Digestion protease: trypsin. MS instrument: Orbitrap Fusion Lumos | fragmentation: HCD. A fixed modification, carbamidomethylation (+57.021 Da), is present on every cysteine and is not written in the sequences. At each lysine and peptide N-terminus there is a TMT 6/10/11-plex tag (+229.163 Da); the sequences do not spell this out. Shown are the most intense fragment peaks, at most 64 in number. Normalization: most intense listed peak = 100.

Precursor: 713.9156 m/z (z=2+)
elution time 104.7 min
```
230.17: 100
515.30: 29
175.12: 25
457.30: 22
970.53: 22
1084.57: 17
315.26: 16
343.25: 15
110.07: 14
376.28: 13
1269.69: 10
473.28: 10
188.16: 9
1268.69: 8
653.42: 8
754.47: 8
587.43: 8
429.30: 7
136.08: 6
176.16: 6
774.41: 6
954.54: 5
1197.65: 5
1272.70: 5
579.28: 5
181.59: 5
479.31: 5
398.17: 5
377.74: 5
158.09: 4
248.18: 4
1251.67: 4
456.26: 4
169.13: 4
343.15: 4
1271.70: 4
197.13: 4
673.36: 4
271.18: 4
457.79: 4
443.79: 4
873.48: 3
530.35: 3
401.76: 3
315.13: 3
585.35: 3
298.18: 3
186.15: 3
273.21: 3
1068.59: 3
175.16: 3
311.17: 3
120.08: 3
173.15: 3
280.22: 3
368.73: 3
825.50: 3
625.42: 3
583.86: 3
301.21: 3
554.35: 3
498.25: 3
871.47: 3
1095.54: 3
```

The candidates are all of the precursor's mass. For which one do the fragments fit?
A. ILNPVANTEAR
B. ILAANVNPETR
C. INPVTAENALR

C
Ion types: b and y; matched: 3 for A, 3 for B and 15 for C.

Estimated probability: 99%
What each peak is: y1 = 175.12, y4 = 473.28, y6 = 673.36, y7 = 774.41, y8 = 873.48, y9 = 970.53, y10 = 1084.57, b1 = 343.25, b2 = 457.30, b3 = 554.35, b4 = 653.42, b5 = 754.47, b6 = 825.50, b7 = 954.54, b8 = 1068.59, y1-NH3 = 158.09, y2-NH3 = 271.18, y4-NH3 = 456.26, a1 = 315.26, a2 = 429.30, a4 = 625.42, int. PVT = 298.18, int. NPV = 311.17, int. AEN = 315.13, int. PVTAE = 498.25, cleaved tag = 230.17